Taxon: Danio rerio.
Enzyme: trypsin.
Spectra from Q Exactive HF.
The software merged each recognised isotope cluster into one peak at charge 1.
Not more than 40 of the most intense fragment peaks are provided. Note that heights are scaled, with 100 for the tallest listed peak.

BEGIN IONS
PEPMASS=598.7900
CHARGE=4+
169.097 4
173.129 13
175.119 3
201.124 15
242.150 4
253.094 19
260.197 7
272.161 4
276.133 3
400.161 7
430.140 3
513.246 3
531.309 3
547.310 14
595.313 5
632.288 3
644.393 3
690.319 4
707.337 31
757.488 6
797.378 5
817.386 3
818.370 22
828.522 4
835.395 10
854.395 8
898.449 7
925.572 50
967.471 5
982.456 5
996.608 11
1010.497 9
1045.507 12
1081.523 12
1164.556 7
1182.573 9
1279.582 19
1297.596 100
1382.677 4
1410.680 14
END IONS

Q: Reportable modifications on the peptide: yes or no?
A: Yes, list carbamidomethylation on C15.

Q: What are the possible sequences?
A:
  DHFLFHGINTDLFQC[+57.0215]GTELK	near certain, 99%

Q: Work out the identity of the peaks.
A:
mz,ion
253.094,b2
260.197,y2
276.133,internal FQ
400.161,b3
513.246,b4
547.310,y5
690.319,y6-17
707.337,y6
797.378,b6
817.386,y7-18
818.370,y7-17
835.395,y7
854.395,b7
967.471,b8
982.456,y8
1081.523,b9
1164.556,b10-18
1182.573,b10
1279.582,b11-18
1297.596,b11
1382.677,a12
1410.680,b12

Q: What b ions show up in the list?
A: b2, b3, b4, b6, b7, b8, b9, b10, b11 and b12.

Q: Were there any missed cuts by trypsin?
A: Zero missed sites.

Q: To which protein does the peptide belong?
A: Vitellogenin 3, phosvitinless isoform X1 (vtg3, A0AC58GPD5), residues 861 to 880.